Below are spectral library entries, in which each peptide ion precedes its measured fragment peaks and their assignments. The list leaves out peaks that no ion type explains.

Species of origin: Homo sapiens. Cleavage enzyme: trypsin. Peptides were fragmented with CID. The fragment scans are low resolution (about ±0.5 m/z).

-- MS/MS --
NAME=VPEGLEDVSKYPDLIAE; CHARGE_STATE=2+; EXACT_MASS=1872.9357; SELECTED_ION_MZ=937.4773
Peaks
657.38 / 74 = y6
658.27 / 34 = y6 13C
740.37 / 53 = b7
741.33 / 30 = b7 13C
820.44 / 63 = y7
839.44 / 80 = b8
948.57 / 35 = y8
1035.60 / 76 = y9
1054.48 / 75 = b10
1055.67 / 53 = b10 13C
1134.66 / 34 = y10
1199.59 / 35 = b11-H2O
1217.61 / 100 = b11
1218.61 / 82 = b11 13C
Chance of being right: 99%

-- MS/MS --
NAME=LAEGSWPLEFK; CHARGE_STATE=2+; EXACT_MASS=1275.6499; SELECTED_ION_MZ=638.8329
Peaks
185.17 / 5 = b2
294.22 / 25 = y2
314.26 / 9 = b3
371.21 / 5 = b4
405.30 / 6 = y3-H2O
423.28 / 10 = y3
440.23 / 9 = b5-H2O
458.17 / 10 = b5
536.32 / 5 = y4
537.93 / 15 = y9-H2O++
547.08 / 100 = y9++
582.39 / 17 = y10++
615.39 / 11 = y5-H2O
616.39 / 16 = y5-NH3
626.38 / 26 = b6-H2O
629.87 / 73 = precursor-H2O++
633.37 / 48 = y5
634.34 / 5 = y5 13C
723.43 / 4 = b7-H2O
741.52 / 6 = b7
819.54 / 50 = y6
820.52 / 22 = y6 13C
854.39 / 6 = b8
906.45 / 19 = y7
907.47 / 5 = y7 13C
963.53 / 46 = y8
964.52 / 16 = y8 13C
983.51 / 22 = b9
984.58 / 6 = b9 13C
1074.53 / 6 = y9-H2O
1092.52 / 44 = y9
1093.52 / 15 = y9 13C
1130.63 / 5 = b10
1163.61 / 5 = y10
Chance of being right: 99%

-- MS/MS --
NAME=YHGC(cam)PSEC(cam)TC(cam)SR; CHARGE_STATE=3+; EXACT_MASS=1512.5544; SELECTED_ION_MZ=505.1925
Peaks
175.13 / 4 = y1
262.19 / 14 = y2
342.30 / 18 = y5++
351.75 / 20 = b6++
407.14 / 33 = y6++ or b7-H2O++
416.32 / 52 = b7++
422.28 / 15 = y3
487.24 / 41 = b8-H2O++
496.42 / 100 = b8++
518.20 / 8 = b4
523.19 / 24 = y4
524.29 / 5 = y4 13C
683.33 / 40 = y5
702.32 / 6 = b6
812.30 / 11 = y6
831.30 / 8 = b7
Chance of being right: 99%

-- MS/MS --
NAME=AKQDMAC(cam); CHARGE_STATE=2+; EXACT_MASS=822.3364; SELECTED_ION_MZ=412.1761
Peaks
179.06 / 69 = y1
200.17 / 26 = b2
250.10 / 47 = y2
328.17 / 7 = b3
363.10 / 11 = y3-H2O
381.08 / 15 = y3
403.18 / 93 = precursor-H2O++
443.25 / 10 = b4
496.12 / 11 = y4
574.33 / 44 = b5
575.36 / 11 = b5 13C
607.18 / 4 = y5-NH3
624.26 / 35 = y5
625.16 / 12 = y5 13C
628.33 / 12 = b6-NH3
645.30 / 100 = b6
646.35 / 26 = b6 13C
Chance of being right: 99%